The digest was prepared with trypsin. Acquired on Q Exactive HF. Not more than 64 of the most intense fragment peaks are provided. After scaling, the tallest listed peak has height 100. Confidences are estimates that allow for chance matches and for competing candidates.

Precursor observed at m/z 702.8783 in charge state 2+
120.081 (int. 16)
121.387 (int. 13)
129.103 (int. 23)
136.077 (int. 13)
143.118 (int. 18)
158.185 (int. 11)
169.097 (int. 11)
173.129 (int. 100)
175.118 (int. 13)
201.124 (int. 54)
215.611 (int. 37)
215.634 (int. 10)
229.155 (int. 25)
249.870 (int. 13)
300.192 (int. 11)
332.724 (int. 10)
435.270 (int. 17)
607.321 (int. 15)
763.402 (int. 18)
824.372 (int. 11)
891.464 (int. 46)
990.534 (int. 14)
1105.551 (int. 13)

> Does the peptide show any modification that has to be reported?
No, nothing to report.

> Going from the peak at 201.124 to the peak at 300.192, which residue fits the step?
gap=99.068; residue=valine (V); residue mass=99.068

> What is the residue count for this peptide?
14 residues long.

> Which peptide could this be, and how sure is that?
TVVDVGAGVGDFIR (prob. 99%)

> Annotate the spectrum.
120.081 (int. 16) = imm F
121.387 (int. 13) = ?
129.103 (int. 23) = ?
136.077 (int. 13) = ?
143.118 (int. 18) = ?
158.185 (int. 11) = ?
169.097 (int. 11) = ?
173.129 (int. 100) = a(2)+
175.118 (int. 13) = y(1)+
201.124 (int. 54) = b(2)+
215.611 (int. 37) = ?
215.634 (int. 10) = ?
229.155 (int. 25) = ?
249.870 (int. 13) = ?
300.192 (int. 11) = b(3)+
332.724 (int. 10) = ?
435.270 (int. 17) = y(3)+
607.321 (int. 15) = y(5)+
763.402 (int. 18) = y(7)+
824.372 (int. 11) = ?
891.464 (int. 46) = y(9)+
990.534 (int. 14) = y(10)+
1105.551 (int. 13) = y(11)+

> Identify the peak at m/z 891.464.
The signal at m/z 891.464 corresponds to y(9)+, namely the last 9 residues (GAGVGDFIR), charge 1+.

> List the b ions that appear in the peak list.
b2 and b3.

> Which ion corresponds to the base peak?
m/z 173.129 = a(2)+; the first 2 residues (TV), charge 1+, minus CO.